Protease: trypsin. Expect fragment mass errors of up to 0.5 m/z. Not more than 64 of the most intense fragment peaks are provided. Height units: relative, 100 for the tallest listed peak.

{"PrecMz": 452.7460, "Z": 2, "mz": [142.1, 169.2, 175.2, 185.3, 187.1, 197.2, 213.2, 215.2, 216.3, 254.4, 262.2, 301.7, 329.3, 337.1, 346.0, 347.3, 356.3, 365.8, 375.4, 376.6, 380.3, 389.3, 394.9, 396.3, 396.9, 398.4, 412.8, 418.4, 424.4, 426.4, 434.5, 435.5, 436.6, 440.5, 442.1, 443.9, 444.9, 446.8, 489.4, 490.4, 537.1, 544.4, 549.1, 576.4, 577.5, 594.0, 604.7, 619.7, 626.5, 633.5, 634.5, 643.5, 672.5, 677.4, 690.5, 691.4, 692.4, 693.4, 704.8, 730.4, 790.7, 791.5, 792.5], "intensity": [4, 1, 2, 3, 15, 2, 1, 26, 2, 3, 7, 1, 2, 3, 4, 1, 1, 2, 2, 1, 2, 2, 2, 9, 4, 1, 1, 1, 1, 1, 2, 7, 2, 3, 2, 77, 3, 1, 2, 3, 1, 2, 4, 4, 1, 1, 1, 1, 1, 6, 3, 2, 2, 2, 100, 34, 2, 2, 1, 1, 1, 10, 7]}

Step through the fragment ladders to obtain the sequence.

Precursor m/z = 452.7460, charge = 2+, neutral mass = 903.477 Da.

y ions read from the C-terminal end; the starting point is water plus a proton (19.018):
y2 262.2: +243.2 = maybe D + K/Q, or E + N, or G + W, or R + S; order not shown
y3 375.4: +113.2 = L/I
y4 489.4: +114.0 = N
y5 576.4: +87.0 = S
y6 633.5: +57.1 = G
y7 690.5: +57.0 = G
y8 791.5: +101.0 = T
From the last y ion to the whole peptide (MH+): 113.0 = L/I

b fragments, read from the N-terminus, starting with one proton (1.007):
b2 215.2: +214.2 = maybe D + V, or L/I + T; order not shown
b 643.5: +428.3 = a gap (residues unknown)
Subtracting water and the last b ion from MH+: 243.0 = maybe D + K/Q, or E + N, or G + W, or R + S; order not shown

Together the steps give LTGGSNL[gap 243.2], with each open stretch written as its mass. L stands for leucine or isoleucine, which have the same mass.

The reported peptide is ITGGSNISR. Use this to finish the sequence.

243.2 = SR (calculated 243.133)
Whole peptide: calculated 903.477 Da, measured 903.477.

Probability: 99%
Fragment annotation: 262.2 is y2 +SR | 375.4 is y3 +I | 489.4 is y4 +N | 576.4 is y5 +S | 633.5 is y6 +G | 690.5 is y7 +G | 346.0 is y7^2 | 791.5 is y8 +T | 396.3 is y8^2 | 215.2 is b2 +IT | 643.5 is b7 | 187.1 is a2 | 443.9 is prec-H2O^2 | 577.5 is y5+i | 634.5 is y6+i | 691.4 is y7+i | 792.5 is y8+i